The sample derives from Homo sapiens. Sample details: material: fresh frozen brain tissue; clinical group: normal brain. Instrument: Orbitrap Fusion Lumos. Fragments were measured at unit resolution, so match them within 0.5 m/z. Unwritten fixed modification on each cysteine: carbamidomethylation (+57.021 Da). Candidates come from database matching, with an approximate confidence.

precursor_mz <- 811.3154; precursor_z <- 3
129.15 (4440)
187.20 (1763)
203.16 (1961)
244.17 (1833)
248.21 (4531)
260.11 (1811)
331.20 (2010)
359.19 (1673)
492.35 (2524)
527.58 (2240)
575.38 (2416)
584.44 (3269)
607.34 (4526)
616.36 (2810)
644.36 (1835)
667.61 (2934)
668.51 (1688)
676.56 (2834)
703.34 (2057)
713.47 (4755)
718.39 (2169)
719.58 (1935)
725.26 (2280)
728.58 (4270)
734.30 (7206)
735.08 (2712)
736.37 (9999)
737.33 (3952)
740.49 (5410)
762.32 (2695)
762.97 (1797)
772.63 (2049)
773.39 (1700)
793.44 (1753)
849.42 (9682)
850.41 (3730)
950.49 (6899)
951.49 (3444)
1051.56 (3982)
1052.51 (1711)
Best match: SDGVKESS[+79.9663]ES[+79.9663]TNTTIEDEDTK, 0.40; or SDGVKESS[+79.9663]EST[+79.9663]NTTIEDEDTK, 0.20; or SDGVKESSES[+79.9663]T[+79.9663]NTTIEDEDTK, 0.20; or SDGVKES[+79.9663]SES[+79.9663]TNTTIEDEDTK, 0.10; or other, 0.10
The peaks do not settle the modification site.
Observed mass: 2430.924 Da
What each peak is (best match): 248.21 y2 | 492.35 y4 | 607.34 y5 | 736.37 y6 | 849.42 y7 | 950.49 y8 | 1051.56 y9 | 725.26 y18(3+) | 203.16 b2 | 260.11 b3 | 359.19 b4 | 244.17 b5(2+) | 616.36 b6 | 703.34 b7 | 129.15 y1-H2O | 718.39 y6-H2O | 331.20 a4 | 737.33 y6 isotope | 850.41 y7 isotope | 951.49 y8 isotope | 1052.51 y9 isotope